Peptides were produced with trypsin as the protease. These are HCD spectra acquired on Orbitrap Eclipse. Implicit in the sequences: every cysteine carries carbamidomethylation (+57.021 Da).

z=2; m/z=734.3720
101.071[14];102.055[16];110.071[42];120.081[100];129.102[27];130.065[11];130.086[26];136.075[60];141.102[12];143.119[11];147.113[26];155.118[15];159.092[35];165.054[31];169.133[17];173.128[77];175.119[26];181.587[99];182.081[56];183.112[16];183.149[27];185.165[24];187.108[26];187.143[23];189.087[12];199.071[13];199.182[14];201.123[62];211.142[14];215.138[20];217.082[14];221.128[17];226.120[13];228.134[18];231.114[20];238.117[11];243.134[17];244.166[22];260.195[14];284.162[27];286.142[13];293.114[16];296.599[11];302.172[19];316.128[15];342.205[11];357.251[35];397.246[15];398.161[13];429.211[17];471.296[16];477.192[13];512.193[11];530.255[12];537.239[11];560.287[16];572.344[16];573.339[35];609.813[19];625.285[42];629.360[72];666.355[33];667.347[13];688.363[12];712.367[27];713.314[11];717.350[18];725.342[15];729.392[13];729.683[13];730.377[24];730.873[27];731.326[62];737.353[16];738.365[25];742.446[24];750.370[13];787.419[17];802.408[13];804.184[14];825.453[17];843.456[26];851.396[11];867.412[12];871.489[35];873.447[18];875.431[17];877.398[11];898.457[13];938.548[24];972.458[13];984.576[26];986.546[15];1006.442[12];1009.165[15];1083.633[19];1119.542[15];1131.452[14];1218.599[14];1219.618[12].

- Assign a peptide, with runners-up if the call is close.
  TVTIWEIINSEY - 0.99

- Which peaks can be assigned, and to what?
  102.055 Imm-E | 136.075 Imm-Y | 159.092 Imm-W | 173.128 a2+ | 182.081 y1+ | 183.112 b2-H2O+ | 201.123 b2+ | 284.162 b3-H2O+ | 293.114 y2-H2O+ | 302.172 b3+ | 397.246 b4-H2O+ | 398.161 y3+ | 429.211 int. IWE | 512.193 y4+ | 625.285 y5+ | 712.367 b6-H2O+ | 730.377 b6+ | 738.365 y6+ | 825.453 b7-H2O+ | 843.456 b7+ | 867.412 y7+ | 938.548 b8-H2O+